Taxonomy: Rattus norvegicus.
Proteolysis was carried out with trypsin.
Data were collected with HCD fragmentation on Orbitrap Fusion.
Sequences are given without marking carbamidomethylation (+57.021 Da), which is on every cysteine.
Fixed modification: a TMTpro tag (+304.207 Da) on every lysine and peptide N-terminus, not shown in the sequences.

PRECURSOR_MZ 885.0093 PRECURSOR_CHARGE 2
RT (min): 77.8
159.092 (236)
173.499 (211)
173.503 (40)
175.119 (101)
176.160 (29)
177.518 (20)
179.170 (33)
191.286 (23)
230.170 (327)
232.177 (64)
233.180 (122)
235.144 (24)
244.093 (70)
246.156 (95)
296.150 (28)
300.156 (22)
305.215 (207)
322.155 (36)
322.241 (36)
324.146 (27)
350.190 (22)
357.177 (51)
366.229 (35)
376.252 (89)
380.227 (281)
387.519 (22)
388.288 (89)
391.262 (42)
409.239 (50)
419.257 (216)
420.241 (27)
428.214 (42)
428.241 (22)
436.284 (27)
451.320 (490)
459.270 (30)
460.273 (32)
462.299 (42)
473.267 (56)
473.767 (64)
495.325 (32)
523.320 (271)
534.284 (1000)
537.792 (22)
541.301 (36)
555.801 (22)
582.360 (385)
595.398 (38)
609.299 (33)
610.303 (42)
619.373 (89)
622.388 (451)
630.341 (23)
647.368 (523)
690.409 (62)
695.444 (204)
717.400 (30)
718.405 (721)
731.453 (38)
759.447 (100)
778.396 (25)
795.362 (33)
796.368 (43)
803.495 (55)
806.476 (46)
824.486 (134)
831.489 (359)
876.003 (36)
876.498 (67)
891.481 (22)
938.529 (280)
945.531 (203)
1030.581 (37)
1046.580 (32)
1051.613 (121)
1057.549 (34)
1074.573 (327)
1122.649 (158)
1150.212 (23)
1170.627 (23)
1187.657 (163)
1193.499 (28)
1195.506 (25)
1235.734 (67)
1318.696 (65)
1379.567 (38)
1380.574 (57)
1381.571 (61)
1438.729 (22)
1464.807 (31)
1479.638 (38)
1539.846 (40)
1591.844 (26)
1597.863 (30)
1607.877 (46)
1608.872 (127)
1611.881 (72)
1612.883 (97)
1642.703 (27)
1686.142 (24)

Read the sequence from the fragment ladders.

From precursor m/z 885.0093 and charge 2+, the neutral mass comes to 1768.004 Da.

y series, reading in from the C-terminus, initial value water plus a proton (19.018):
y1 451.320: +432.302 = K(+304.21)
y2 582.360: +131.040 = M
y3 695.444: +113.084 = L/I
y4 824.486: +129.042 = E
y5 938.529: +114.043 = N
y6 1051.613: +113.084 = L/I
y7 1122.649: +71.036 = A
y8 1235.734: +113.085 = L/I
The gap from the last y ion to the whole peptide (MH+) is 533.28, which corresponds to a gap, perhaps D + N, after taking off the terminal +304.21

b series, N-terminal end first, starting from the mass of a proton (1.007):
b1 419.257: +418.250 = N with the terminal +304.21
b2 534.284: +115.027 = D
b3 647.368: +113.084 = L/I
b4 718.405: +71.037 = A
b5 831.489: +113.084 = L/I
b6 945.531: +114.042 = N
b7 1074.573: +129.042 = E
b8 1187.657: +113.084 = L/I
b9 1318.696: +131.039 = M
Last b -> MH+ - H2O (whole peptide): 432.30 = K(+304.21)

NDIAINELMK matches; calculated mass 1768.005 Da. The masses do not tell L from I, so that choice is not read from the ladders.

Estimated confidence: 99%
Marked peaks: 244.093 (int NE), 300.156 (int DIA), 305.215 (cleaved tag), 357.177 (int INE), 391.262 (a1), 419.257 (b1), 428.214 (int AINE), 451.320 (y1), 534.284 (b2), 582.360 (y2), 619.373 (a3), 630.341 (b3-NH3), 647.368 (b3), 690.409 (a4), 695.444 (y3), 718.405 (b4), 803.495 (a5), 806.476 (y4-H2O), 824.486 (y4), 831.489 (b5), 876.003 (parent-H2O++), 876.498 (parent-NH3++), 938.529 (y5), 945.531 (b6), 1046.580 (a7), 1051.613 (y6), 1057.549 (b7-NH3), 1074.573 (b7), 1122.649 (y7), 1170.627 (b8-NH3), 1187.657 (b8), 1235.734 (y8), 1318.696 (b9)
Probable co-eluting peptide: AFVHWYVGEGM[+15.9949]EEGEFSEAR/3 at m/z 884.08, with 175.119 (y1), 246.156 (y2), 523.320 (b2), 609.299 (y5), 622.388 (b3), 759.447 (b4), 795.362 (y7)